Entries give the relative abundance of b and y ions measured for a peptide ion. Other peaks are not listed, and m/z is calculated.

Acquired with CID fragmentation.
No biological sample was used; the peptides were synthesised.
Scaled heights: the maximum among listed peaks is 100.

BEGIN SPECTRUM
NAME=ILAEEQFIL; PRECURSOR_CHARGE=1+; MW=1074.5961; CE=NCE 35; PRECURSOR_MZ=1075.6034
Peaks
427.255(1) b(4)
520.313(2) y(4)
556.298(5) b(5)
649.356(1) y(5)
684.356(7) b(6)
778.398(2) y(6)
831.425(51) b(7)
849.435(1) y(7)
944.509(100) b(8)
962.519(1) y(8)
END SPECTRUM

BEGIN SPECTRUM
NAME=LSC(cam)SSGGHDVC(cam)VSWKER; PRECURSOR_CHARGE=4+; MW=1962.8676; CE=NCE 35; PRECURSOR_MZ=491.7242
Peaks
144.757(1) y(3)^3
175.119(3) y(1)
201.123(17) b(2)
216.632(1) y(3)^2
304.162(2) y(2)
309.672(1) y(4)^2
322.160(2) y(7)^3
353.188(4) y(5)^2
355.183(8) y(8)^3
361.154(6) b(3)
393.526(4) y(9)^3
393.664(4) b(8)^2
432.257(4) y(3)
439.212(6) y(10)^3
451.177(12) b(9)^2
458.219(4) y(11)^3
477.226(24) y(12)^3
482.737(100) y(7)^2
500.711(3) b(10)^2
506.237(9) y(13)^3
532.271(9) y(8)^2
535.218(68) b(5)
535.248(68) y(14)^3
554.245(2) b(15)^3
592.240(3) b(6)
597.259(7) b(16)^3
658.314(2) y(10)^2
673.777(3) b(13)^2
686.825(2) y(11)^2
705.368(4) y(5)
715.336(11) y(12)^2
758.852(15) y(13)^2
766.816(10) b(14)^2
802.368(19) y(14)^2
804.436(2) y(6)
830.864(1) b(15)^2
895.385(1) b(16)^2
964.467(1) y(7)
1000.415(1) b(10)
1160.446(1) b(11)
END SPECTRUM

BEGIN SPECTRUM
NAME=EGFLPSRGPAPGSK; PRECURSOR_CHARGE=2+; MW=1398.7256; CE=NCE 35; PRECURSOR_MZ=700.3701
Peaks
187.071(1) b(2)
234.145(2) y(2)
291.166(1) y(3)
307.169(1) y(7)^2
334.140(16) b(3)
385.219(1) y(8)^2
388.219(42) y(4)
447.224(3) b(4)
459.256(1) y(5)
471.246(1) b(9)^2
477.262(30) y(10)^2
533.804(18) y(11)^2
544.277(1) b(5)
555.291(1) b(11)^2
556.309(2) y(6)
607.338(6) y(12)^2
613.330(8) y(7)
627.317(4) b(13)^2
631.309(1) b(6)
635.849(40) y(13)^2
769.432(4) y(8)
787.410(7) b(7)
844.431(3) b(8)
856.464(6) y(9)
941.484(1) b(9)
953.516(100) y(10)
1012.521(66) b(10)
1066.600(5) y(11)
1109.574(1) b(11)
1166.595(3) b(12)
1213.669(1) y(12)
1253.627(5) b(13)
1270.690(1) y(13)
END SPECTRUM

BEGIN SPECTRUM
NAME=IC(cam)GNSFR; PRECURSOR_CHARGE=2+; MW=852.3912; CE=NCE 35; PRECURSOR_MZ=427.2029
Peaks
175.119(2) y(1)
262.135(1) y(4)^2
274.122(33) b(2)
290.646(1) y(5)^2
322.187(2) y(2)
331.143(1) b(3)
370.661(21) y(6)^2
409.219(7) y(3)
445.186(1) b(4)
523.262(3) y(4)
532.218(1) b(5)
580.284(100) y(5)
679.287(1) b(6)
740.314(24) y(6)
END SPECTRUM

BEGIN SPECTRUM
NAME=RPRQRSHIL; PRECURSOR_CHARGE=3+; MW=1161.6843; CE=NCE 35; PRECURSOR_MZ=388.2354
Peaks
132.102(11) y(1)
205.635(16) b(3)^2
245.186(20) y(2)
254.161(18) b(2)
269.664(7) b(4)^2
313.193(35) y(5)^2
347.715(24) b(5)^2
377.222(68) y(6)^2
382.245(53) y(3)
391.231(4) b(6)^2
410.262(5) b(3)
455.272(16) y(7)^2
459.760(100) b(7)^2
503.799(42) y(8)^2
516.302(96) b(8)^2
538.321(3) b(4)
625.378(3) y(5)
694.422(2) b(5)
753.437(12) y(6)
END SPECTRUM

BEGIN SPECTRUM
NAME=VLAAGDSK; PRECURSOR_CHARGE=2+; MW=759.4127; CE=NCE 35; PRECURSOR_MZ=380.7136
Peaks
147.113(2) y(1)
203.600(1) y(4)^2
213.160(34) b(2)
234.145(9) y(2)
239.119(1) y(5)^2
274.637(1) y(6)^2
284.197(5) b(3)
331.179(1) y(7)^2
349.172(1) y(3)
355.234(5) b(4)
406.193(7) y(4)
412.255(1) b(5)
477.230(7) y(5)
527.282(7) b(6)
548.267(100) y(6)
614.314(2) b(7)
661.352(4) y(7)
END SPECTRUM

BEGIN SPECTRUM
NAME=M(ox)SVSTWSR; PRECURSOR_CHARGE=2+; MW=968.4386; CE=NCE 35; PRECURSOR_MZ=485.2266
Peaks
175.119(3) y(1)
235.075(30) b(2)
262.151(14) y(2)
275.143(1) y(4)^2
318.659(1) y(5)^2
334.143(51) b(3)
368.193(2) y(6)^2
411.709(1) y(7)^2
421.175(15) b(4)
448.230(19) y(3)
522.223(2) b(5)
549.278(19) y(4)
636.310(100) y(5)
708.302(2) b(6)
735.378(37) y(6)
795.334(1) b(7)
822.410(8) y(7)
END SPECTRUM

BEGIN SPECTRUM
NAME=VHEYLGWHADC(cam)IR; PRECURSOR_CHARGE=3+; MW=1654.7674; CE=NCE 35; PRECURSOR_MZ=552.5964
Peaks
175.119(1) y(1)
224.620(1) y(3)^2
237.135(15) b(2)
265.124(1) b(4)^2
282.134(1) y(4)^2
288.203(1) y(2)
317.652(1) y(5)^2
350.177(1) b(6)^2
366.177(5) b(3)
386.182(9) y(6)^2
443.216(1) b(7)^2
448.234(5) y(3)
479.222(1) y(7)^2
507.732(7) y(8)^2
511.746(11) b(8)^2
529.241(2) b(4)
563.261(6) y(4)
564.274(8) y(9)^2
604.778(2) b(10)^2
634.298(16) y(5)
642.325(2) b(5)
645.806(20) y(10)^2
684.793(1) b(11)^2
699.346(2) b(6)
710.327(100) y(11)^2
741.335(1) b(12)^2
771.357(7) y(6)
885.425(4) b(7)
957.436(1) y(7)
1014.457(2) y(8)
1093.521(1) b(9)
1127.542(1) y(9)
1208.548(1) b(10)
END SPECTRUM

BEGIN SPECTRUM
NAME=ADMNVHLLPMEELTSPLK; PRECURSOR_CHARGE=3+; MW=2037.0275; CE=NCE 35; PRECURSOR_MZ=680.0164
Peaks
260.197(1) y(2)
273.168(1) y(5)^2
318.112(1) b(3)
329.710(1) y(6)^2
334.645(1) b(6)^2
357.250(10) y(3)
391.187(1) b(7)^2
394.232(1) y(7)^2
432.155(1) b(4)
444.282(39) y(4)
447.729(15) b(8)^2
458.753(3) y(8)^2
496.255(7) b(9)^2
524.273(2) y(9)^2
531.223(2) b(5)
545.329(39) y(5)
561.775(6) b(10)^2
572.800(100) y(10)^2
626.297(20) b(11)^2
629.342(4) y(11)^2
658.413(21) y(6)
668.282(12) b(6)
685.884(1) y(12)^2
690.818(10) b(12)^2
747.360(28) b(13)^2
754.413(7) y(13)^2
781.366(6) b(7)
787.456(19) y(7)
797.884(47) b(14)^2
803.947(1) y(14)^2
841.400(9) b(15)^2
860.969(8) y(15)^2
889.926(2) b(16)^2
894.450(77) b(8)
916.499(14) y(8)
926.489(19) y(16)^2
946.468(11) b(17)^2
984.002(3) y(17)^2
991.503(1) b(9)
1047.539(4) y(9)
1122.543(5) b(10)
1144.592(21) y(10)
1251.586(2) b(11)
1257.676(1) y(11)
1370.760(1) y(12)
1380.629(1) b(12)
1493.713(1) b(13)
1681.792(1) b(15)
END SPECTRUM

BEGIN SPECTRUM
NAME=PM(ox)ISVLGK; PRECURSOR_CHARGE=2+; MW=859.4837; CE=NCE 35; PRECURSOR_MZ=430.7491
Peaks
147.113(9) y(1)
204.134(20) y(2)
245.095(47) b(2)
252.163(1) y(5)^2
308.705(1) y(6)^2
317.218(15) y(3)
358.180(22) b(3)
382.223(6) y(7)^2
416.287(5) y(4)
445.212(4) b(4)
503.319(30) y(5)
544.280(10) b(5)
616.403(100) y(6)
657.364(14) b(6)
714.385(5) b(7)
763.438(31) y(7)
END SPECTRUM

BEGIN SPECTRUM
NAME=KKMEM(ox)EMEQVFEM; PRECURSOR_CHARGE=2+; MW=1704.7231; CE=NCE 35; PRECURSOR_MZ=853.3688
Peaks
257.197(1) b(2)
279.101(4) y(2)
388.238(3) b(3)
397.183(2) b(6)^2
426.169(11) y(3)
517.280(3) b(4)
525.238(5) y(4)
527.224(1) b(8)^2
591.254(7) b(9)^2
640.788(21) b(10)^2
653.296(7) y(5)
664.316(7) b(5)
714.322(67) b(11)^2
778.843(100) b(12)^2
782.339(9) y(6)
789.321(54) y(12)^2
793.358(12) b(6)
924.399(13) b(7)
1053.441(17) b(8)
1181.500(12) b(9)
1189.457(3) y(9)
1280.568(35) b(10)
1318.500(3) y(10)
1427.637(14) b(11)
1449.541(1) y(11)
1556.679(1) b(12)
1577.635(2) y(12)
END SPECTRUM

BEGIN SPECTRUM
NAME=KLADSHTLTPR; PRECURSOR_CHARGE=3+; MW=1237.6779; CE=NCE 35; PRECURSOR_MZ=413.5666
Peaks
136.589(1) y(2)^2
157.115(1) b(3)^2
175.119(1) y(1)
187.113(3) y(3)^2
214.629(1) b(4)^2
242.186(3) b(2)
258.145(1) b(5)^2
272.172(4) y(2)
294.179(3) y(5)^2
326.674(15) b(6)^2
362.709(2) y(6)^2
373.219(18) y(3)
377.198(21) b(7)^2
406.225(100) y(7)^2
428.250(52) b(4)
433.740(9) b(8)^2
463.738(6) y(8)^2
484.264(2) b(9)^2
486.303(25) y(4)
499.257(50) y(9)^2
515.282(2) b(5)
532.790(1) b(10)^2
555.799(71) y(10)^2
587.351(29) y(5)
652.341(5) b(6)
724.410(1) y(6)
753.389(1) b(7)
811.442(1) y(7)
926.469(1) y(8)
END SPECTRUM

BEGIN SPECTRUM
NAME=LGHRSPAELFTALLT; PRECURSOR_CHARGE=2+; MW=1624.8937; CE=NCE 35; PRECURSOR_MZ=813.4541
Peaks
233.150(1) y(2)
308.172(1) b(3)
346.234(1) y(3)
360.201(1) b(7)^2
417.271(1) y(4)
424.722(1) b(8)^2
464.273(1) b(4)
481.264(1) b(9)^2
518.318(1) y(5)
551.305(1) b(5)
554.799(2) b(10)^2
605.322(4) b(11)^2
640.841(42) b(12)^2
648.358(1) b(6)
665.387(1) y(6)
697.383(92) b(13)^2
719.395(1) b(7)
728.401(2) y(13)^2
753.925(100) b(14)^2
756.912(1) y(14)^2
778.471(1) y(7)
848.437(3) b(8)
907.513(1) y(8)
961.521(4) b(9)
978.551(1) y(9)
1075.603(1) y(10)
1108.590(5) b(10)
1162.635(1) y(11)
1209.637(2) b(11)
1280.675(3) b(12)
1318.737(1) y(12)
1393.759(2) b(13)
1506.843(1) b(14)
1512.817(1) y(14)
END SPECTRUM

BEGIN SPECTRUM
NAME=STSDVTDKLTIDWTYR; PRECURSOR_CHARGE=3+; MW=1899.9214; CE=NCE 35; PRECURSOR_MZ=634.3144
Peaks
189.087(2) b(2)
220.119(1) y(3)^2
276.119(2) b(3)
313.158(2) y(4)^2
338.182(9) y(2)
391.146(6) b(4)
417.696(2) b(8)^2
427.214(8) y(6)^2
439.230(13) y(3)
474.238(4) b(9)^2
477.738(19) y(7)^2
490.214(12) b(5)
524.761(13) b(10)^2
534.280(6) y(8)^2
581.304(11) b(11)^2
591.262(10) b(6)
598.327(16) y(9)^2
625.309(100) y(4)
638.817(1) b(12)^2
655.841(5) y(10)^2
706.289(31) b(7)
706.364(31) y(11)^2
731.857(5) b(13)^2
740.336(38) y(5)
755.899(12) y(12)^2
782.380(10) b(14)^2
813.412(15) y(13)^2
834.384(8) b(8)
853.420(16) y(6)
856.928(49) y(14)^2
863.912(5) b(15)^2
907.452(5) y(15)^2
947.468(6) b(9)
954.468(9) y(7)
1048.516(10) b(10)
1161.600(2) b(11)
1195.647(1) y(9)
1276.627(2) b(12)
END SPECTRUM